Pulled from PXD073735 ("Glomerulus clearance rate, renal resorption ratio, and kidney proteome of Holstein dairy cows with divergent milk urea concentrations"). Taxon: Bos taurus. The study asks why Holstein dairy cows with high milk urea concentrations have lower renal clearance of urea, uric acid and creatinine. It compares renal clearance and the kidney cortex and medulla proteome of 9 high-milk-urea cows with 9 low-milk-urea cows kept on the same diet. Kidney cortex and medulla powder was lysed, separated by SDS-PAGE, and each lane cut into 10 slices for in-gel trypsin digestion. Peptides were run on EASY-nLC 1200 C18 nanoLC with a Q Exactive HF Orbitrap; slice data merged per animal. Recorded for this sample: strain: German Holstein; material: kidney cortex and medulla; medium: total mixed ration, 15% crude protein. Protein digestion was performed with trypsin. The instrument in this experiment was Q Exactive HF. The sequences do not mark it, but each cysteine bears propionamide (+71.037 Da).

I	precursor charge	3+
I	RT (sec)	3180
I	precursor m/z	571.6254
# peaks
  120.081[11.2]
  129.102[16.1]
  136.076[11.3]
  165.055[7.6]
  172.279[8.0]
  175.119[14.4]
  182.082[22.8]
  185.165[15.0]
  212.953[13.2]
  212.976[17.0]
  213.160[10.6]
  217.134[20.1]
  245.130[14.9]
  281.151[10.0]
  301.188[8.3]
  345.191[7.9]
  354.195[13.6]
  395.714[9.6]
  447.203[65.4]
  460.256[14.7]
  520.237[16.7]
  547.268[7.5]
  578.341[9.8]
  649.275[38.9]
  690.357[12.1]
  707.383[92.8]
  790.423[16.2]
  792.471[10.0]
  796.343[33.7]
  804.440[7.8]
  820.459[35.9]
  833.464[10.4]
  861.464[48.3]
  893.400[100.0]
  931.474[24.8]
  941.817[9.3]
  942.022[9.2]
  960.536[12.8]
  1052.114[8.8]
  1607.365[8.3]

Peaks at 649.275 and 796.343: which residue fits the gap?
The gap is 147.068, which matches phenylalanine (F), residue mass 147.068.

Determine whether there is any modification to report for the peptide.
No, there is none to report.

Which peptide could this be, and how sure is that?
QRPPVELPFEESER (0.99)

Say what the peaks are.
175.119: y1
520.237: y4
649.275: y5
796.343: y6
893.400: y7
447.203: y7++
578.341: b5
707.383: b6
354.195: b6++
690.357: b6-NH3
345.191: b6-H2O++
217.134: int. PF-CO
245.130: int. PF
120.081: F immonium

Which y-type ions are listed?
y1, y4, y5, y6 and y7.

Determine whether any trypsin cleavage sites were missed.
Missed sites: 0.